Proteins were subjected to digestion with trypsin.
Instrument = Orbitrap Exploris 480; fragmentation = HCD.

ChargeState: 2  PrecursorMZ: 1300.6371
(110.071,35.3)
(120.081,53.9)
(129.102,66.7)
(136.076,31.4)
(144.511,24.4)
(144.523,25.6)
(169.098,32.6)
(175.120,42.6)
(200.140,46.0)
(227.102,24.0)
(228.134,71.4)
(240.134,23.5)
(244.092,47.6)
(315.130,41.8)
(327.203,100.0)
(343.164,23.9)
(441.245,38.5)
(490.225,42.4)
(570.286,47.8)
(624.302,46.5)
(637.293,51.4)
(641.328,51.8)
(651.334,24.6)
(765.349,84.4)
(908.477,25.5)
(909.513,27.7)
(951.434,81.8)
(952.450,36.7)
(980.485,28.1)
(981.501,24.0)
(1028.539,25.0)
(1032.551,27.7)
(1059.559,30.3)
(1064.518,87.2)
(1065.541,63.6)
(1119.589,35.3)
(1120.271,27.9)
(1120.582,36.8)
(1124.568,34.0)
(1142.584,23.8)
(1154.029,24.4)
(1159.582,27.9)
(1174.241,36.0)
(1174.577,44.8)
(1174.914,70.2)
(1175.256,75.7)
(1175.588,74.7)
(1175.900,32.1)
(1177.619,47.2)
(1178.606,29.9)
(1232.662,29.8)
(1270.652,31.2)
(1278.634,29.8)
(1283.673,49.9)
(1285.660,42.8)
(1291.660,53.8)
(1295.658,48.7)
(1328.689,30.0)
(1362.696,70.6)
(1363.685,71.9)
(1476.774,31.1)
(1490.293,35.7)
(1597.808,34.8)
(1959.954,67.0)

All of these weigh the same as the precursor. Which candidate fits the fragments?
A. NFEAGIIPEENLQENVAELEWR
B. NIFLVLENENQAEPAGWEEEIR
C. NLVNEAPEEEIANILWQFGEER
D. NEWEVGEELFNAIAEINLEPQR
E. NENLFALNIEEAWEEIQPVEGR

The answer is C, NLVNEAPEEEIANILWQFGEER.

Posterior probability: 99%
Assigned peaks: y1 = 175.120; y4 = 490.225; y5 = 637.293; y6 = 765.349; y7 = 951.434; y8 = 1064.518; y9 = 1177.619; y10 = 1291.660; y11 = 1362.696; y16 = 1959.954; y16++ = 980.485; b2 = 228.134; b3 = 327.203; b4 = 441.245; b5 = 570.286; b6 = 641.328; y9-H2O = 1159.582; b6-NH3 = 624.302; a2 = 200.140; internal AP = 169.098; internal PE = 227.102; internal NE = 244.092; internal NEA = 315.130; internal VNE = 343.164; Imm-F = 120.081